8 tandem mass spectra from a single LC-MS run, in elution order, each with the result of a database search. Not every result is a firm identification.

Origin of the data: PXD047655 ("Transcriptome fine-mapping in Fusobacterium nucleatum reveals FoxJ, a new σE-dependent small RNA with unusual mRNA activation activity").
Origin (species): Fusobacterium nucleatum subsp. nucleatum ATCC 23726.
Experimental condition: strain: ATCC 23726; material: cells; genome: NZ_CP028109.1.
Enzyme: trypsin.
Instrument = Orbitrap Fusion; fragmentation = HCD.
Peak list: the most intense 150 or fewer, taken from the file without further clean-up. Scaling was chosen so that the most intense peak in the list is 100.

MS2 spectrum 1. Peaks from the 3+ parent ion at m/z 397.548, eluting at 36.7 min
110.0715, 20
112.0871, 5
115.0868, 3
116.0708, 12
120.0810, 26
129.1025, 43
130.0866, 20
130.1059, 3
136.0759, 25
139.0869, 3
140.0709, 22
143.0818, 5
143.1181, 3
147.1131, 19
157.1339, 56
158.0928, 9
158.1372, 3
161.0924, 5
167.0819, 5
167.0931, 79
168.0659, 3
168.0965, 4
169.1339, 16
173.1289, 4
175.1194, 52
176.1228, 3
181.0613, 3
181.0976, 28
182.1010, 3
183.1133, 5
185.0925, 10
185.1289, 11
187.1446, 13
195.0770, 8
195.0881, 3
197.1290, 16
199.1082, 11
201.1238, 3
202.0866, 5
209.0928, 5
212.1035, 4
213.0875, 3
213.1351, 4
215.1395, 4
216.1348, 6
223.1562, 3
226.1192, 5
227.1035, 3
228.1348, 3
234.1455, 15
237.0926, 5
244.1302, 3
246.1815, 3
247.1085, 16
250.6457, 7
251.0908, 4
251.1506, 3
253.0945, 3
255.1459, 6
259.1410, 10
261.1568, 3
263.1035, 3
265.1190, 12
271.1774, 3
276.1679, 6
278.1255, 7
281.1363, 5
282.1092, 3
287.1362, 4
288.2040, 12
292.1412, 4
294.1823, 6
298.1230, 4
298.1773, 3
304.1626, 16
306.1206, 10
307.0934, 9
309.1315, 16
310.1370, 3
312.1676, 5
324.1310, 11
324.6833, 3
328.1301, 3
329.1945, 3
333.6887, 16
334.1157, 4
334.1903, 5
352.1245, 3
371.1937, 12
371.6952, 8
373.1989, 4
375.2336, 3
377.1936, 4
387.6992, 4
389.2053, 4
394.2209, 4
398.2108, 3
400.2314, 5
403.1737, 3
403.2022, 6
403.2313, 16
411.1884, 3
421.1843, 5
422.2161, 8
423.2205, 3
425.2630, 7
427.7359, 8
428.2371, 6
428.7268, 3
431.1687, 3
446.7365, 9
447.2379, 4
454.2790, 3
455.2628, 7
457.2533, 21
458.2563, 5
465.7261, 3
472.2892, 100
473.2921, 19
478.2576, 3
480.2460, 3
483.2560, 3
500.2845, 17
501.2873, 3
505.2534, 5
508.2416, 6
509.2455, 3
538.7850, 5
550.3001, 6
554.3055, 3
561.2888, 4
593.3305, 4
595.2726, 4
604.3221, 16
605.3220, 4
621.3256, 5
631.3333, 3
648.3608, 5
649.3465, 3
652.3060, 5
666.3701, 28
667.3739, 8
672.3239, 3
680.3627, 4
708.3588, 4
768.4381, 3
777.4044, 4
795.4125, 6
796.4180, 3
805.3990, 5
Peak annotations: no ion series assigned
Likeliest peptide: unknown

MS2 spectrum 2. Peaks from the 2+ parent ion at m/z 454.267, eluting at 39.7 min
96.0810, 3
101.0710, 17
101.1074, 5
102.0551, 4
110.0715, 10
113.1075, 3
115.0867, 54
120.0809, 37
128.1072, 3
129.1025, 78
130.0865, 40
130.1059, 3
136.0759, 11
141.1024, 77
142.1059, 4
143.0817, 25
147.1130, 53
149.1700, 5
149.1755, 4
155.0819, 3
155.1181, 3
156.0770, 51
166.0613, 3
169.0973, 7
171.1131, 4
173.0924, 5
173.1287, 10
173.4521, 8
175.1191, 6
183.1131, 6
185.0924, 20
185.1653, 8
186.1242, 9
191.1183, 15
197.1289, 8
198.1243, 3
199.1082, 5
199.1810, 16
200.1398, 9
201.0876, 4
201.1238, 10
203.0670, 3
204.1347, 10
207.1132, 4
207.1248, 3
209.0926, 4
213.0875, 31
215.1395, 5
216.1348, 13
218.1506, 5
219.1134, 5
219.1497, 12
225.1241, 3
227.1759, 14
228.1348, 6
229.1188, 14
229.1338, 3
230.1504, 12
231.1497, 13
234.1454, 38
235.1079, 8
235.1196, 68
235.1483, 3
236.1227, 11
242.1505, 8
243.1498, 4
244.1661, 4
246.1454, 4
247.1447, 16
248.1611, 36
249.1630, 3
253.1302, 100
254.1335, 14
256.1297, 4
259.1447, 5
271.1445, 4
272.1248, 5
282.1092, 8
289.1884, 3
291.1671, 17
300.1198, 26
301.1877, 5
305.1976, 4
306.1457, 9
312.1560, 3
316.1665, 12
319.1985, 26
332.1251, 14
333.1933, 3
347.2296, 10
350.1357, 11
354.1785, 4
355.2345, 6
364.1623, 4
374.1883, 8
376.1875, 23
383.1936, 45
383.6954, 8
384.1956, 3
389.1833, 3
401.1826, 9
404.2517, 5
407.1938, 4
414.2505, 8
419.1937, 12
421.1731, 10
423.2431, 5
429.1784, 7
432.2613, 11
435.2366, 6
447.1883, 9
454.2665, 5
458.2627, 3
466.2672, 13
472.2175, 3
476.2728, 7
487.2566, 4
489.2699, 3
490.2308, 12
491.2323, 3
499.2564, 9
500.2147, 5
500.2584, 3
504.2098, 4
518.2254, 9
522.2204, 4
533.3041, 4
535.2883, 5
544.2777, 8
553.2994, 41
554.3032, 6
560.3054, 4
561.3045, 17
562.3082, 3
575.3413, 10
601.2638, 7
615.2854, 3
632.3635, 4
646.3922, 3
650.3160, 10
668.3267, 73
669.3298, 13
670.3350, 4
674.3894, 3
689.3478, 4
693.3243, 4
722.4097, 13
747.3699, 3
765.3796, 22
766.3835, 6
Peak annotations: y1 at 147.1130 | y2 at 248.1611 | y3 at 347.2296 | y6 at 722.4097 | b2 at 186.1242 | b5 at 561.3045 | y1-18 at 129.1025 | y1-17 at 130.0865 | y2-18 at 230.1504 | b2-17 at 169.0973 | b4-17^2+ at 199.1082 | b5-17 at 544.2777 | a1 at 101.1074 | precursor^2+ at 454.2665 | imm F at 120.0809 | y1-18 13C at 130.1059 | y2 13C at 249.1630 | b5 13C at 562.3082
Likeliest peptide: KGLDFVTK
Match probability: 35%
Not ruled out: n/a
Further peaks fit a co-eluting peptide: AFEAEAAAK/2 at m/z 454.23, with y2 at 218.1506 | b2 at 219.1134 | y3 at 289.1884 | b4 at 419.1937 | y5 at 489.2699 | y6 at 560.3054 | y7 at 689.3478

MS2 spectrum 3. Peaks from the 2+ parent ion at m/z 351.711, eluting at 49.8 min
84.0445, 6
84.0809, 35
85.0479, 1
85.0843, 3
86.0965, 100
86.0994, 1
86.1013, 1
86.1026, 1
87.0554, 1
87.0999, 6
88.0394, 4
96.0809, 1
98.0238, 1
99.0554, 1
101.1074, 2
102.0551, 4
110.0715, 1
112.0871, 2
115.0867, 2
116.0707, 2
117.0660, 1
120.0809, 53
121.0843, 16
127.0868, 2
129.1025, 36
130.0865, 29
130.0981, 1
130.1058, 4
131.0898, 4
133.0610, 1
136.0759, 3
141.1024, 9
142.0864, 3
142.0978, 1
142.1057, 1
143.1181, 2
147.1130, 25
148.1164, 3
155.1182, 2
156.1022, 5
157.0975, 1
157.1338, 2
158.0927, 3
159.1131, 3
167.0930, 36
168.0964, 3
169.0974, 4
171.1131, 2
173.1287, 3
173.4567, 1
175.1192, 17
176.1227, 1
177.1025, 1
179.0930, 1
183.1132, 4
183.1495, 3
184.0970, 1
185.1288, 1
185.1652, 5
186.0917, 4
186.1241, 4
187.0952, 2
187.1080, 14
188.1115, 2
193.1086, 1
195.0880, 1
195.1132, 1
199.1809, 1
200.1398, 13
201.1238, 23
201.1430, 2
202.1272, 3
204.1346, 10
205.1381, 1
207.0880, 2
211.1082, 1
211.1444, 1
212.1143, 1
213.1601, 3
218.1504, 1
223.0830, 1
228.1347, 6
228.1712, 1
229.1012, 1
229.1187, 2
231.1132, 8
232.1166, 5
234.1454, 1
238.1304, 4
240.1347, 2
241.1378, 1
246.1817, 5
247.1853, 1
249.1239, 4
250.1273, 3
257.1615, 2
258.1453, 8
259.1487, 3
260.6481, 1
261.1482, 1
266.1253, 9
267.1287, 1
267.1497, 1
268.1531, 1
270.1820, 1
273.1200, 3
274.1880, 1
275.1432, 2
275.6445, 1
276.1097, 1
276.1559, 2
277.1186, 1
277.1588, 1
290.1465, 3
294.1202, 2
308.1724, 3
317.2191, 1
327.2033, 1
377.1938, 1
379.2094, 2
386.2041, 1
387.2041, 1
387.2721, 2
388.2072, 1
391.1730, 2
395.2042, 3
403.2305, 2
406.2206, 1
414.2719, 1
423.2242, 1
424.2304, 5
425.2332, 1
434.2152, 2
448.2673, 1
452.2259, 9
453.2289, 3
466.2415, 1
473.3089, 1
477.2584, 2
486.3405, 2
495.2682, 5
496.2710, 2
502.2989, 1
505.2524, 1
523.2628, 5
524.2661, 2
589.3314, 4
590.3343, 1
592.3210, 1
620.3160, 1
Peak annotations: no ion series assigned
Likeliest peptide: no confident match

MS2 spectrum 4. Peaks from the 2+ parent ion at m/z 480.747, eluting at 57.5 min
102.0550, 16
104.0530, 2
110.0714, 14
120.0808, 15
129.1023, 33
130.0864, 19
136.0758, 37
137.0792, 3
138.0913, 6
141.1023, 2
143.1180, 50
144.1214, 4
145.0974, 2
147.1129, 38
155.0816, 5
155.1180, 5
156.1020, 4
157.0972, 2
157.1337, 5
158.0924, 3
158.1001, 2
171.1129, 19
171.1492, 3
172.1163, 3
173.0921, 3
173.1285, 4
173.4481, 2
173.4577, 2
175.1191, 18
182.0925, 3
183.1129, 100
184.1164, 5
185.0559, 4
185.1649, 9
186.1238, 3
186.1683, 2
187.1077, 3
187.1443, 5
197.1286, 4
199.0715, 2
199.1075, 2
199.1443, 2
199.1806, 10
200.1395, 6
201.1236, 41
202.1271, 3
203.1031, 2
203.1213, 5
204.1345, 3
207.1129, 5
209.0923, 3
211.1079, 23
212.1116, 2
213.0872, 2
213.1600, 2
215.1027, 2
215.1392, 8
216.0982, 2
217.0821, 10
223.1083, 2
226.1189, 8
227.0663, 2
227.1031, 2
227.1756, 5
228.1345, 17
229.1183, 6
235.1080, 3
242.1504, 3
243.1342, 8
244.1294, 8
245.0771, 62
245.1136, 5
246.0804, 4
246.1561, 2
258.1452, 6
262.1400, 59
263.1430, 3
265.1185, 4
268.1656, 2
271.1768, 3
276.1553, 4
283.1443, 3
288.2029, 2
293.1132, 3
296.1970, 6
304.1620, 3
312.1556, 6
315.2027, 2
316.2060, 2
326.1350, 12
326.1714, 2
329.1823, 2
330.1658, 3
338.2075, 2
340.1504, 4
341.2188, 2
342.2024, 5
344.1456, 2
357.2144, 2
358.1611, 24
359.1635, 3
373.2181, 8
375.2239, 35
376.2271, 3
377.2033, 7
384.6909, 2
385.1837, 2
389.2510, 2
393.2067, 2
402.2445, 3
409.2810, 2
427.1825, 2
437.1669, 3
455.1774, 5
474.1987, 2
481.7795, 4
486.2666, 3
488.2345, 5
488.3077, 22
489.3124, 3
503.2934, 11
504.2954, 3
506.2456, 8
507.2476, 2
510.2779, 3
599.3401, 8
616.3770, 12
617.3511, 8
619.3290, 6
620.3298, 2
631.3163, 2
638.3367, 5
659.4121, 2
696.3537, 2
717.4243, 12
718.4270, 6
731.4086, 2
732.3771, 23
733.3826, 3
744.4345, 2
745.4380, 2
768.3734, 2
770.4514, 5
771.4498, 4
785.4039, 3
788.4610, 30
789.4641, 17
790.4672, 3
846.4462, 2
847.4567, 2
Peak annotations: y1 at 147.1129 | y2 at 262.1400 | y3 at 375.2239 | y4 at 488.3077 | y5 at 617.3511 | y6 at 732.3771 | b2 at 229.1183 | b3 at 344.1456 | y1-18 at 129.1023 | y1-17 at 130.0864 | y2-18 at 244.1294 | y2-17 at 245.1136 | y3-18 at 357.2144 | y5-18 at 599.3401 | b2-18 at 211.1079 | b3-18 at 326.1350 | b4-18 at 455.1774 | a1 at 102.0550 | a2 at 201.1236 | internal DEL-18 at 340.1504 | internal LLD at 342.2024 | internal DEL at 358.1611 | a2 13C at 202.1271 | b2-18 13C at 212.1116 | y2 13C at 263.1430 | internal DEL 13C at 359.1635 | y3 13C at 376.2271 | y4 13C at 489.3124 | y6 13C at 733.3826
Likeliest peptide: EVDELLDK
Match probability: 98%
Not ruled out: n/a
Theoretical neutral mass: 959.4811 Da
Further peaks fit a co-eluting peptide: AVATLNTLR/2 at m/z 479.79, with b2 at 171.1129 | y1 at 175.1191 | b3 at 242.1504 | y2 at 288.2029 | y3 at 389.2510 | y4 at 503.2934 | y5 at 616.3770 | y6 at 717.4243 | y7 at 788.4610

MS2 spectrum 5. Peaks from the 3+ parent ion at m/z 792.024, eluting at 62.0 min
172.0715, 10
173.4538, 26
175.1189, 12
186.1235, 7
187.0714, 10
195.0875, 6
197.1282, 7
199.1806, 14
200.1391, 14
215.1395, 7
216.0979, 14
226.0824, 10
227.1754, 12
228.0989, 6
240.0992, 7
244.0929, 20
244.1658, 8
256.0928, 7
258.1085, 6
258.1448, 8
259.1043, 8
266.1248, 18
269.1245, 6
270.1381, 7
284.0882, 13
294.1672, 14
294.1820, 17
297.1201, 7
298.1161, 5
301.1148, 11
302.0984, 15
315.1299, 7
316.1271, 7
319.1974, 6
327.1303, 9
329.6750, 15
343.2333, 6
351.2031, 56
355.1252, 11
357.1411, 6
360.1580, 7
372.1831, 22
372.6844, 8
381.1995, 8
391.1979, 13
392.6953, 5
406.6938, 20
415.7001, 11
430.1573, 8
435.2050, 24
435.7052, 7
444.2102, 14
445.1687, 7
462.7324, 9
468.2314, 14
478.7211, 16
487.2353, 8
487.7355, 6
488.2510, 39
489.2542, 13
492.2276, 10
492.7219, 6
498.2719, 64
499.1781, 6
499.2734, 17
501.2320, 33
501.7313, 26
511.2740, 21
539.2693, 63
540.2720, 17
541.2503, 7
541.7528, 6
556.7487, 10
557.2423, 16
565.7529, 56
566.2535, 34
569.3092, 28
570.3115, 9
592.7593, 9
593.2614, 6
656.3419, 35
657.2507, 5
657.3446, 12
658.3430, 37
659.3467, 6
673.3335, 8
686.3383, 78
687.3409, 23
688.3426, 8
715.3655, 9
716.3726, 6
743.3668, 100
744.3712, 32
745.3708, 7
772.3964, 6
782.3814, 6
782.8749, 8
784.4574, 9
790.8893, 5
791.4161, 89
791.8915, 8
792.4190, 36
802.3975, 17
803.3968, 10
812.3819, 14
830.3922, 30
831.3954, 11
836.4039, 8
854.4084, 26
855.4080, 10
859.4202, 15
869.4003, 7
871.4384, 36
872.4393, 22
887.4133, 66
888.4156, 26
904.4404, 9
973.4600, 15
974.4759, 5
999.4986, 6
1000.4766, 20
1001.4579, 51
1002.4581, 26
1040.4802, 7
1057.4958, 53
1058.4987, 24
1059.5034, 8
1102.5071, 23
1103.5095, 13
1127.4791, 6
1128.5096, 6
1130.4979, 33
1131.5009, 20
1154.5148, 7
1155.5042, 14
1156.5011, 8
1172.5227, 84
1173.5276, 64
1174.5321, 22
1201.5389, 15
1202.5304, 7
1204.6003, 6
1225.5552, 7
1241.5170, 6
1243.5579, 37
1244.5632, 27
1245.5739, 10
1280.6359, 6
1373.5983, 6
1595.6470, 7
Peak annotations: no ion series assigned
Likeliest peptide: unknown

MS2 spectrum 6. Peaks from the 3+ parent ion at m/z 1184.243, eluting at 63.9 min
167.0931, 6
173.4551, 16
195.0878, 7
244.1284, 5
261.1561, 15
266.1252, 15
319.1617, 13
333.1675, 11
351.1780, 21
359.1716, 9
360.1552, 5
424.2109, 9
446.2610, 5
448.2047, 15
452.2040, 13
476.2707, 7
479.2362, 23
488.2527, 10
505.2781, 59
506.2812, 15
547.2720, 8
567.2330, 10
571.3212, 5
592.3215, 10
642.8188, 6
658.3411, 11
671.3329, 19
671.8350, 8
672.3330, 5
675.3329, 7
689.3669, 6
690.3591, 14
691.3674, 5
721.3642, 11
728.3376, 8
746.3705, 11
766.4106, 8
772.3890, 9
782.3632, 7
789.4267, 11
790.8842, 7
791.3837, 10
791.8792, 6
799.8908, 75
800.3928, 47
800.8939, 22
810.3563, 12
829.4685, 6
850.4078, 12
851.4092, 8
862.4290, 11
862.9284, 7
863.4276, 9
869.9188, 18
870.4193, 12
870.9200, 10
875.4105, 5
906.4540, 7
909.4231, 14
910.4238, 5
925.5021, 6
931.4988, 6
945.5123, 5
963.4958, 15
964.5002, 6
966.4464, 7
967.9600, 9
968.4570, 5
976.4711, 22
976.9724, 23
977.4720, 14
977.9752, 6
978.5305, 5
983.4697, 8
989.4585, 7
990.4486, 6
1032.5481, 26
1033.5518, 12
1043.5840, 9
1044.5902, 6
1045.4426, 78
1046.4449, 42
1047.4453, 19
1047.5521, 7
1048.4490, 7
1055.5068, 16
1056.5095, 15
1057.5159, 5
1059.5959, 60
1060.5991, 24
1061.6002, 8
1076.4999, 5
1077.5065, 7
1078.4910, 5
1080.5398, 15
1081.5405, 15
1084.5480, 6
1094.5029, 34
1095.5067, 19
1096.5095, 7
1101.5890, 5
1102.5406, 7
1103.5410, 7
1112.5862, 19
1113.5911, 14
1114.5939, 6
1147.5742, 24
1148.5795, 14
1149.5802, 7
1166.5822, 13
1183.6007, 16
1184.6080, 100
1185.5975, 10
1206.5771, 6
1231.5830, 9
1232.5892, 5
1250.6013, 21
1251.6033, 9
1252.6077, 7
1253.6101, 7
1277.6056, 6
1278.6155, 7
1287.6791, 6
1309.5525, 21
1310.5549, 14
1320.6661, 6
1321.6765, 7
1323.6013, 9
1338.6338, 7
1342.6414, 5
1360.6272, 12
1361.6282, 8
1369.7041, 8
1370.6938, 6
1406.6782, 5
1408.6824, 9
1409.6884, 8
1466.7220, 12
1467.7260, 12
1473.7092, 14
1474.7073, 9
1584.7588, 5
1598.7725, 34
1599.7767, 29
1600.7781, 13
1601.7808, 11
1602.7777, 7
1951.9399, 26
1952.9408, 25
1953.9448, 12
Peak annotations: no ion series assigned
Likeliest peptide: unidentified

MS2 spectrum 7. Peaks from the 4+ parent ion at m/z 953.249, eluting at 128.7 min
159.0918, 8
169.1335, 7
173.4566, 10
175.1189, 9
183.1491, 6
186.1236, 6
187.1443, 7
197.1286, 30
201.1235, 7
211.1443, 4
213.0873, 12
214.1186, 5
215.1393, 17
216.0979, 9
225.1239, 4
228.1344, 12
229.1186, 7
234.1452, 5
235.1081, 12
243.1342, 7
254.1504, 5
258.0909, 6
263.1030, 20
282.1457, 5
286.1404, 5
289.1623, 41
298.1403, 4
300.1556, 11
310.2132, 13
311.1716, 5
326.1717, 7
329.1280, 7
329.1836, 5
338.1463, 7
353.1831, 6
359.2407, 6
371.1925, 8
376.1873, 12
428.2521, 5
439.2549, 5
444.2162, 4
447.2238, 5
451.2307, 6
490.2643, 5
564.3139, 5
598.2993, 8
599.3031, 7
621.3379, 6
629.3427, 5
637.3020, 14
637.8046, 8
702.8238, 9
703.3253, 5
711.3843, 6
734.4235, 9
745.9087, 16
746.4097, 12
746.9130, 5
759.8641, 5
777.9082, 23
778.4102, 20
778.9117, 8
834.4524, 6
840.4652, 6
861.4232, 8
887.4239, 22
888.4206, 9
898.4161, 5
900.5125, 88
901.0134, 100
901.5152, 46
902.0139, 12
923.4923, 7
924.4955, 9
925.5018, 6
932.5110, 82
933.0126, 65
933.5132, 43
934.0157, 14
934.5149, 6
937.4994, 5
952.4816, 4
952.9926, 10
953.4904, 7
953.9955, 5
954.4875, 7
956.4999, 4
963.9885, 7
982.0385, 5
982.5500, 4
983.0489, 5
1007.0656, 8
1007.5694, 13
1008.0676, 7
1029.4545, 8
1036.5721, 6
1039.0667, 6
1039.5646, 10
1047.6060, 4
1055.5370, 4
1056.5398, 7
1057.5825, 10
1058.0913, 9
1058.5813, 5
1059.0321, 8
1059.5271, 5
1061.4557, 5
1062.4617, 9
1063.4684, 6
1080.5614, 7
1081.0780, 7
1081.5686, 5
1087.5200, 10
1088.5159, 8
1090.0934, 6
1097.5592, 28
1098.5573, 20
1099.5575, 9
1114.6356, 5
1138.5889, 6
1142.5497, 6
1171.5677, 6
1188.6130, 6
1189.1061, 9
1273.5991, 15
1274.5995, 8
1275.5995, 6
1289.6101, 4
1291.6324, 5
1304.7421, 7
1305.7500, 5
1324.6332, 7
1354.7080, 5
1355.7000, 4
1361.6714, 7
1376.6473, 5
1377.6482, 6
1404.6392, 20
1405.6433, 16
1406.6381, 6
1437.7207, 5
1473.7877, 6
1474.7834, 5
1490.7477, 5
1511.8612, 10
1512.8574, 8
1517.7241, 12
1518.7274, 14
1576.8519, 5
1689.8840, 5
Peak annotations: no ion series assigned
Likeliest peptide: unidentified

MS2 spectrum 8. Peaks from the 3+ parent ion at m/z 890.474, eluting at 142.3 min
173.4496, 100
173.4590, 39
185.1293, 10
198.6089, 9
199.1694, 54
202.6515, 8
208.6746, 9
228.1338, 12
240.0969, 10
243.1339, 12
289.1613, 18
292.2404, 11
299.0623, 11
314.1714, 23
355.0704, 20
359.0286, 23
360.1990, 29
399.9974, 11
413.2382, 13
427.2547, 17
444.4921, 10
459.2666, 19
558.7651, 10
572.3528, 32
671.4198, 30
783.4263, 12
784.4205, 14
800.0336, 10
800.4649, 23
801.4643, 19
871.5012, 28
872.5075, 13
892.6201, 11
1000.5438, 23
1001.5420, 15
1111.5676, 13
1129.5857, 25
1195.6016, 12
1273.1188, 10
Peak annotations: no ion series assigned
Likeliest peptide: no confident match